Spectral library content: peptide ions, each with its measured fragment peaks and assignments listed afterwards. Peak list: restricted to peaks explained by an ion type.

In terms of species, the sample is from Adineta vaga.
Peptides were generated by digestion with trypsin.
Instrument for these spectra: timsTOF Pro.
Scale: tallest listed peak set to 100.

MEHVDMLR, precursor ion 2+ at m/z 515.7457
633.340; 100% = y5
770.399; 89% = y6
534.270; 62% = y4
1030.484; 27% = prec
899.442; 26% = y7
419.245; 25% = y3
398.150; 19% = b3
881.431; 15% = y7-H2O
612.244; 8% = b5
380.138; 5% = b3-H2O
753.374; 4% = y6-NH3
352.160; 4% = internal HVD
271.174; 4% = y2-NH3
267.110; 4% = internal EH
743.287; 3% = b6
346.144; 3% = internal VDM
483.205; 3% = internal HVDM
233.095; 2% = a2
481.206; 2% = internal EHVD
366.175; 2% = internal EHV
249.098; 2% = internal EH-H2O
372.148; 2% = b6++
497.223; 1% = b4
Estimated confidence: 99%

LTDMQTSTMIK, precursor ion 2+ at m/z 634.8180
1054.489; 100% = y9
680.365; 82% = y6
808.424; 60% = y7
939.467; 46% = y8
1155.542; 39% = y10
579.318; 33% = y5
791.402; 25% = y7-NH3
330.167; 24% = b3
312.155; 11% = b3-H2O
492.287; 9% = y4
476.182; 9% = internal TDMQ
578.277; 7% = y10++
421.177; 6% = internal TSTM
922.438; 6% = y8-NH3
571.258; 6% = b5-H2O
391.238; 5% = y3
589.267; 5% = b5
662.354; 5% = y6-H2O
1137.533; 4% = y10-H2O
375.135; 4% = internal DMQ
790.415; 4% = y7-H2O
Estimated confidence: 99%

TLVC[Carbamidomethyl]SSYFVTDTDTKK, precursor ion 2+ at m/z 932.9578
1864.896; 100% = prec
1551.704; 15% = y13
808.405; 9% = y7
1054.540; 8% = y9
825.889; 4% = y14++
907.467; 4% = y8
1217.598; 4% = y10
958.431; 4% = b8
1763.843; 3% = y15
592.331; 3% = y5
474.238; 2% = b4
314.208; 2% = b3
1391.670; 2% = y12
811.370; 1% = b7
491.284; 1% = y4
348.192; 1% = internal FVT
1304.643; 1% = y11
Estimated confidence: 99%